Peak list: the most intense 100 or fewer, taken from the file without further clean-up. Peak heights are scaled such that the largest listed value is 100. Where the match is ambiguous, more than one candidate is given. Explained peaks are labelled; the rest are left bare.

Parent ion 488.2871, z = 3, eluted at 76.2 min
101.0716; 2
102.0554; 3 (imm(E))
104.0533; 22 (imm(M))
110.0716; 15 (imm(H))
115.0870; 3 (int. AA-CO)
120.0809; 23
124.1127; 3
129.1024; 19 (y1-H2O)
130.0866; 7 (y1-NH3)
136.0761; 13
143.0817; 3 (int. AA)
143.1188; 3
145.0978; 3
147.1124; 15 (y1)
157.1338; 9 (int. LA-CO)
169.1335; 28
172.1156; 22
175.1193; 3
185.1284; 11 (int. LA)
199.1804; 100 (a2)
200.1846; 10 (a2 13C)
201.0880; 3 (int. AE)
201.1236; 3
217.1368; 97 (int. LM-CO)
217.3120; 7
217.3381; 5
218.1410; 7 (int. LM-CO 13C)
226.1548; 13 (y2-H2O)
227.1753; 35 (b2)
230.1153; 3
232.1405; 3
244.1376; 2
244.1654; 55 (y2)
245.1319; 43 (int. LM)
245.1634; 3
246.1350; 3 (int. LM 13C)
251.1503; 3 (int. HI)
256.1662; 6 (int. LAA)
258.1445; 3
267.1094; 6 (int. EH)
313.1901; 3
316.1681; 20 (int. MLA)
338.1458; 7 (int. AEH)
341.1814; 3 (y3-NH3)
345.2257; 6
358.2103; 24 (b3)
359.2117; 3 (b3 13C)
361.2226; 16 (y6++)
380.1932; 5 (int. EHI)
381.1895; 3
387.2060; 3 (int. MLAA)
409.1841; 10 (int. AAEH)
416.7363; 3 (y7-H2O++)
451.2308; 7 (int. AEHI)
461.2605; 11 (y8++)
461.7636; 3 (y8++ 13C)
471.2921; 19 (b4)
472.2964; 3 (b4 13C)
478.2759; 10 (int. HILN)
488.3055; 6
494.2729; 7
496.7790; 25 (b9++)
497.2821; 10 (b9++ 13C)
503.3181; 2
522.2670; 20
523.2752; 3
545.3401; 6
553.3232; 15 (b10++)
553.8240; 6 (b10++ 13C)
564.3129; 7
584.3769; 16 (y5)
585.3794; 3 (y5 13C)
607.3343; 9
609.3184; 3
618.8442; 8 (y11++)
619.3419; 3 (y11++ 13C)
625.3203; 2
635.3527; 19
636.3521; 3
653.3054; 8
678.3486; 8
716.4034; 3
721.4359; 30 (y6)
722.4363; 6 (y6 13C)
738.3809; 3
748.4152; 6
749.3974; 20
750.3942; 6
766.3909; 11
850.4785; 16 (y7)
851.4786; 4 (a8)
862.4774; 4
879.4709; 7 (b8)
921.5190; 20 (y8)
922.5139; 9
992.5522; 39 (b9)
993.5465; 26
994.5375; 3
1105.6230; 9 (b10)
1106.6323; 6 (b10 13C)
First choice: LLMLAAEHILNPK
Match confidence: secure, 99%
Other possibilities: none in contention
Calculated mass: 1461.8378 Da
Share of listed intensity explained: 72%
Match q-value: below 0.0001
Protein: DNA-directed RNA polymerase subunit beta' (rpoC, Q8DS47)
Taxon: Streptococcus mutans
Measured neutral mass: 1461.839 Da
Residues whose order the peaks leave open: none

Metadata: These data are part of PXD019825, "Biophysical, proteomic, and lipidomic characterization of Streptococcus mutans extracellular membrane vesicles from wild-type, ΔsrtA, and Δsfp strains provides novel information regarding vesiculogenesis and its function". This sample is of Streptococcus mutans serotype C origin. Conditions of this sample: material: cytoplasmic membrane; medium: Terleckyj defined medium; genotype: srtA deletion. Digest: trypsin. Spectra were acquired on Q Exactive HF.